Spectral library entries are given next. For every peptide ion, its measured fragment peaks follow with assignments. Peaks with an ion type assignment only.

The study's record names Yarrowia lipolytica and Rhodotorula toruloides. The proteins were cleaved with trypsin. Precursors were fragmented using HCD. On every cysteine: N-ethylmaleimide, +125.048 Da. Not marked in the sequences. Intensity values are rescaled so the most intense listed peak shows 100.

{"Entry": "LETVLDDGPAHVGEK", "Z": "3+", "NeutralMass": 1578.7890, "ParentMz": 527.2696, "peakList": [[110.070,14,"imm(H)"],[129.101,16,"y1-H2O"],[130.085,15,"y1-NH3"],[147.112,23,"y1"],[173.128,65,"int TV-CO"],[185.165,8,"int VL-CO"],[201.123,36,"int TV"],[213.159,7,"int VL"],[215.138,75,"a2"],[243.133,43,"b2"],[326.171,14,"b3-H2O"],[333.177,11,"y3"],[344.182,10,"b3"],[397.712,29,"y8++"],[425.240,7,"b4-H2O"],[432.242,10,"y4"],[455.225,15,"y9++"],[512.738,30,"y10++"],[521.268,27,"parent-H2O+++"],[560.273,12,"y11-H2O++"],[569.284,100,"y11++"],[618.817,21,"y12++"],[640.350,8,"y6"],[660.335,8,"y13-H2O++"],[669.340,76,"y13++"],[708.350,6,"b14-H2O++"],[724.859,16,"y14-H2O++"],[733.863,18,"y14++"],[737.397,15,"y7"],[794.416,35,"y8"],[909.446,24,"y9"],[1024.471,47,"y10"],[1119.556,6,"y11-H2O"],[1137.559,54,"y11"]]}
Chance of being right: 99%

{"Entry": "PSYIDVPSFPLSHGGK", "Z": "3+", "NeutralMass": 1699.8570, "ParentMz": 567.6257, "peakList": [[110.071,2,"imm(H)"],[120.080,52,"imm(F)"],[129.102,2,"y1-H2O"],[136.075,5,"imm(Y)"],[157.097,8,"a2"],[167.081,8,"b2-H2O"],[183.149,4,"int PL-CO"],[185.091,11,"b2"],[211.143,2,"int PL"],[223.108,2,"int SY-CO"],[251.101,2,"int SY"],[261.155,6,"y3"],[314.150,4,"int PSF-H2O"],[330.145,4,"b3-H2O"],[332.159,3,"int PSF"],[339.189,3,"y7-H2O++"],[348.155,6,"b3"],[348.195,55,"y7++"],[392.181,6,"int YID"],[398.214,5,"y4"],[421.729,12,"y8++"],[433.244,4,"a4"],[435.234,2,"int PLSH"],[461.238,6,"b4"],[479.213,4,"int SYID"],[485.246,14,"y5"],[504.767,4,"y10-H2O++"],[513.772,38,"y10++"],[558.256,10,"b5-H2O"],[561.626,6,"parent-H2O+++"],[563.306,5,"y11++"],[576.266,31,"b5"],[598.330,13,"y6"],[629.330,2,"int PSFPLS"],[647.340,5,"a6"],[657.324,7,"b6-H2O"],[675.334,34,"b6"],[677.367,7,"y13++"],[695.383,100,"y7"],[758.891,4,"y14++"],[802.409,4,"y15++"],[841.407,19,"b8-H2O"],[842.445,14,"y8"],[859.420,14,"b8"],[929.482,18,"y9"],[988.477,4,"b9-H2O"],[1006.487,6,"b9"],[1008.528,3,"y10-H2O"],[1026.535,30,"y10"],[1240.622,3,"y12"]]}
Chance of being right: 99%

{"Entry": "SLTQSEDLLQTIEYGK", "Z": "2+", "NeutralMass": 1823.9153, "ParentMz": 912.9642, "peakList": [[173.128,40,"a2"],[201.122,26,"b2"],[204.133,27,"y2"],[230.112,30,"int TQ"],[302.174,19,"b3"],[367.197,28,"y3"],[496.236,55,"y4"],[609.316,21,"y5"],[710.371,47,"y6"],[821.416,24,"y7-NH3"],[838.431,33,"y7"],[951.509,65,"y8"],[1064.578,19,"y9"],[1179.618,45,"y10"],[1308.672,43,"y11"],[1395.693,100,"y12"],[1523.776,28,"y13"]]}
Chance of being right: 99%

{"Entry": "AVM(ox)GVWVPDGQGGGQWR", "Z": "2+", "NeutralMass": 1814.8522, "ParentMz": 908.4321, "peakList": [[159.092,1,"imm(W)"],[175.120,2,"y1"],[205.065,4,"int M(ox)G"],[304.134,6,"int VM(ox)G"],[318.150,4,"b3"],[343.180,1,"int GVW"],[375.172,11,"b4"],[403.205,2,"int VM(ox)GV"],[446.247,10,"a5"],[474.242,13,"b5"],[490.212,2,"int M(ox)GVW"],[529.249,2,"y10++"],[596.324,5,"b6-CH4SO"],[632.328,4,"a6"],[660.324,16,"b6"],[695.391,4,"b7-CH4SO"],[731.398,3,"a7"],[759.391,13,"b7"],[845.409,16,"y8"],[899.436,2,"parent-H2O++"],[960.426,2,"y9"],[1039.490,1,"y10-H2O"],[1040.461,3,"y10-NH3"],[1057.489,100,"y10"],[1156.559,22,"b11"],[1342.638,47,"y12"],[1441.710,2,"y13"],[1498.725,6,"y14"]]}
Chance of being right: 99%

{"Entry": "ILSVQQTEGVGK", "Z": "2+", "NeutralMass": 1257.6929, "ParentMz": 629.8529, "peakList": [[129.102,4,"y1-H2O"],[147.112,3,"y1"],[173.128,4,"int LS-CO"],[186.123,3,"y2-H2O"],[187.107,4,"y2-NH3"],[199.180,47,"a2"],[201.124,3,"int LS"],[204.134,16,"y2"],[227.175,31,"b2"],[228.134,3,"int VQ"],[296.196,12,"b3-H2O"],[314.207,10,"b3"],[315.166,3,"int SVQ"],[360.223,8,"y4"],[395.265,8,"b4-H2O"],[414.714,3,"y8-H2O++"],[423.719,6,"y8++"],[473.252,3,"y9++"],[489.266,6,"y5"],[516.770,2,"y10++"],[573.313,4,"y11++"],[590.316,13,"y6"],[620.845,9,"parent-H2O++"],[700.363,4,"y7-H2O"],[701.348,7,"y7-NH3"],[718.373,20,"y7"],[828.417,4,"y8-H2O"],[829.405,16,"y8-NH3"],[846.430,32,"y8"],[945.500,20,"y9"],[1032.532,100,"y10"],[1145.618,9,"y11"]]}
Chance of being right: 99%

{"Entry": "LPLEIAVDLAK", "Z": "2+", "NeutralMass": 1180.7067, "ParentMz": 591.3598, "peakList": [[129.101,4,"y1-H2O"],[130.085,2,"y1-NH3"],[147.112,8,"y1"],[157.132,3,"int IA-CO"],[183.148,25,"a2"],[185.127,3,"int IA"],[211.143,25,"b2"],[215.138,3,"int LE-CO"],[218.148,4,"y2"],[229.118,2,"int DL"],[243.132,4,"int LE"],[314.206,3,"y3-NH3"],[324.226,5,"b3"],[331.233,8,"y3"],[340.185,12,"int PLE"],[425.275,3,"a4"],[446.263,5,"y4"],[453.269,15,"b4"],[524.307,3,"int PLEIA"],[525.812,2,"y10-H2O++"],[534.818,100,"y10++"],[545.334,7,"y5"],[566.354,3,"b5"],[616.365,21,"y6"],[637.393,2,"b6"],[729.448,25,"y7"],[840.479,3,"y8-H2O"],[851.483,8,"b8"],[858.491,40,"y8"],[971.576,40,"y9"],[1068.624,11,"y10"]]}
Chance of being right: 99%